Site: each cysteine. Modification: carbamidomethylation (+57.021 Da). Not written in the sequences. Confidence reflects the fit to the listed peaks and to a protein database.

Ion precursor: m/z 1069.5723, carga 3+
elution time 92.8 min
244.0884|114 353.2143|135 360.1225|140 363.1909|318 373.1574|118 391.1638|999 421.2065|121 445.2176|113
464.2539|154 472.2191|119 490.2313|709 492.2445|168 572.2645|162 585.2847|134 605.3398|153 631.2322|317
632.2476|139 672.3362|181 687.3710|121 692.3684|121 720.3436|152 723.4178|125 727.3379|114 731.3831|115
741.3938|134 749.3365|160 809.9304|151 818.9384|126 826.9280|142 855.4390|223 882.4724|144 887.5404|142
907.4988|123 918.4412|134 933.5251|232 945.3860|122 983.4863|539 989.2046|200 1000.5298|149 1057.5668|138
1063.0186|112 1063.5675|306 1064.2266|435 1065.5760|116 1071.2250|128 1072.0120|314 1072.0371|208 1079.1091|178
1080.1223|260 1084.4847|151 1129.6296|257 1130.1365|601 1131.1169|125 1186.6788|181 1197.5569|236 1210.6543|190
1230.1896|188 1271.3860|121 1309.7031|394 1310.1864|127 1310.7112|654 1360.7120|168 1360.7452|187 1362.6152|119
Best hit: ENFVVCSITYKPLIVAYLIKNQLHSEK
Confidence in the match: 90%
PTMs: only the fixed ones
Molecular formula: C148H236N36O41S
Calculated monoisotopic mass: 3205.7209 Da
Mass error: -8.1 ppm
Matched intensity: 37%
Order not fixed by the main ion series: E1-N2, S7-I8, Y10-V15, A16-Y17, L18-K20, Q22-H24, S25-K27
Peaks accounted for:
244.0884|114[b2] 353.2143|135[n/a] 360.1225|140[n/a] 363.1909|318[y3] 373.1574|118[b3-H2O] 391.1638|999[b3] 421.2065|121[n/a] 445.2176|113[n/a]
464.2539|154[n/a] 472.2191|119[b4-H2O] 490.2313|709[b4] 492.2445|168[n/a] 572.2645|162[b5-NH3] 585.2847|134[n/a] 605.3398|153[y10^2] 631.2322|317[n/a]
632.2476|139[n/a] 672.3362|181[n/a] 687.3710|121[n/a] 692.3684|121[n/a] 720.3436|152[n/a] 723.4178|125[n/a] 727.3379|114[n/a] 731.3831|115[n/a]
741.3938|134[y6] 749.3365|160[b6] 809.9304|151[n/a] 818.9384|126[n/a] 826.9280|142[n/a] 855.4390|223[y7] 882.4724|144[b15^2] 887.5404|142[n/a]
907.4988|123[n/a] 918.4412|134[n/a] 933.5251|232[n/a] 945.3860|122[n/a] 983.4863|539[n/a] 989.2046|200[n/a] 1000.5298|149[n/a] 1057.5668|138[n/a]
1063.0186|112[n/a] 1063.5675|306[prec-H2O^3] 1064.2266|435[n/a] 1065.5760|116[n/a] 1071.2250|128[n/a] 1072.0120|314[n/a] 1072.0371|208[n/a] 1079.1091|178[y18^2]
1080.1223|260[n/a] 1084.4847|151[n/a] 1129.6296|257[y19^2] 1130.1365|601[y19^2 iso1] 1131.1169|125[n/a] 1186.6788|181[n/a] 1197.5569|236[n/a] 1210.6543|190[n/a]
1230.1896|188[n/a] 1271.3860|121[n/a] 1309.7031|394[y22^2] 1310.1864|127[n/a] 1310.7112|654[n/a] 1360.7120|168[n/a] 1360.7452|187[n/a] 1362.6152|119[n/a]

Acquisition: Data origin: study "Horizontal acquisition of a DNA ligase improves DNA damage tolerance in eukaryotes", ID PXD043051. The analysed material came from Adineta vaga. Conditions of this sample: material: whole animal soluble protein extract. enzyme=trypsin. The mass spectrometer used for acquisition was timsTOF Pro.